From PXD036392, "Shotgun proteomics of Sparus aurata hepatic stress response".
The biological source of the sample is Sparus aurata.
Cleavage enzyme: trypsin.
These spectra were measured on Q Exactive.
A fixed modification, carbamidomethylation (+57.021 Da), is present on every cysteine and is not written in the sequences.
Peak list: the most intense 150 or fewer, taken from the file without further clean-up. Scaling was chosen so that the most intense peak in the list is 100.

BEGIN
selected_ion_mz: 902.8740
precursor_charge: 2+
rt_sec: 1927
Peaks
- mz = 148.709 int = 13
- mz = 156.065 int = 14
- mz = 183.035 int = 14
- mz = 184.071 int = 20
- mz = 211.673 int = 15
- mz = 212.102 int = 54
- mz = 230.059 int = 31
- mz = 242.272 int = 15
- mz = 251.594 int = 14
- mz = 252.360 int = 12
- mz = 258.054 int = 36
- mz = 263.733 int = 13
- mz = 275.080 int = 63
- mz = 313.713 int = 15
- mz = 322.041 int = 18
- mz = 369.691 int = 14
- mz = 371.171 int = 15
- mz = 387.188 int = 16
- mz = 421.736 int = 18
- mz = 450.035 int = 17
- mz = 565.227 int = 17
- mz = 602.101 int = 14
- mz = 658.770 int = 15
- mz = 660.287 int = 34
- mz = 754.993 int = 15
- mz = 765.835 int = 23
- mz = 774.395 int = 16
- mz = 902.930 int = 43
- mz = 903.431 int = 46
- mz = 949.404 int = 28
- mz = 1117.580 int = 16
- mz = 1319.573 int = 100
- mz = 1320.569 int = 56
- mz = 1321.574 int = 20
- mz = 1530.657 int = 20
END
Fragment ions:
y4: 565.227
y8: 949.404
y11 +PCL: 1319.573
y11^2: 660.287
y13 +PN: 1530.657
y13^2: 765.835
b2 +CN: 275.080
y3-18: 387.188
b2-17: 258.054
int NP: 212.102
int PCL: 371.171
y11+i: 1320.569
y11+2i: 1321.574
ID: CNPNPCLNNGVCEEK (90%)
Modifications: only the fixed ones
Elemental formula: C70H113N23O27S3
Mass error: -0.2 ppm
Matched intensity: 54%
Cleavages seen: 4 of 14
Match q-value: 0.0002
Measured neutral mass: 1803.733 Da